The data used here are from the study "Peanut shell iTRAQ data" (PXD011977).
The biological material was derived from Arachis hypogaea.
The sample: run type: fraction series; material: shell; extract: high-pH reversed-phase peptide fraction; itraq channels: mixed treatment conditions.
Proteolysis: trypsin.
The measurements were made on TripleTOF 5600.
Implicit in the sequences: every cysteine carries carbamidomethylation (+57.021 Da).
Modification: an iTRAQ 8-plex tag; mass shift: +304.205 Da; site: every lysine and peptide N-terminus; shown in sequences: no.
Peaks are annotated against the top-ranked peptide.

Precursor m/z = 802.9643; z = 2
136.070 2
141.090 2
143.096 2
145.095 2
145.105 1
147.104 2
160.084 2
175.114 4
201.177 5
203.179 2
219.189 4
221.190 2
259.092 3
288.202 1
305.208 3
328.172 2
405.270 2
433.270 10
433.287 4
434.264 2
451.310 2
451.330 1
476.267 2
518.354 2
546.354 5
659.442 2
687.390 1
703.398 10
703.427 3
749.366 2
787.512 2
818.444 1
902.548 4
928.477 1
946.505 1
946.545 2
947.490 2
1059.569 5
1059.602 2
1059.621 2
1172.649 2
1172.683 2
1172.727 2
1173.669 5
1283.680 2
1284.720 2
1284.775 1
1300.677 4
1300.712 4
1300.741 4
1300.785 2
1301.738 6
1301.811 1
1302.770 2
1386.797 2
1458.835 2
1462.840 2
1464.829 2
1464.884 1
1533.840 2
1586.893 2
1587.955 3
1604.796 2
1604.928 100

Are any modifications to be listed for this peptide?
None to report.

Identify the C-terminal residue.
R, that is, arginine.

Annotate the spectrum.
- 288.20: y2 +LR
- 703.40: y5 +QWT
- 1059.57: y8 +LQD
- 1172.65: y9 +L
- 433.27: b1 +Q
- 546.35: b2 +L
- 659.44: b3 +L
- 787.51: b4 +Q
- 928.48: y7-18
- 1300.68: b8-17
- 405.27: a1
- 518.35: a2

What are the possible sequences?
QLLQDQWTLR
Match confidence: 99%

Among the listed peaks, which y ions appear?
y2, y5, y8 and y9.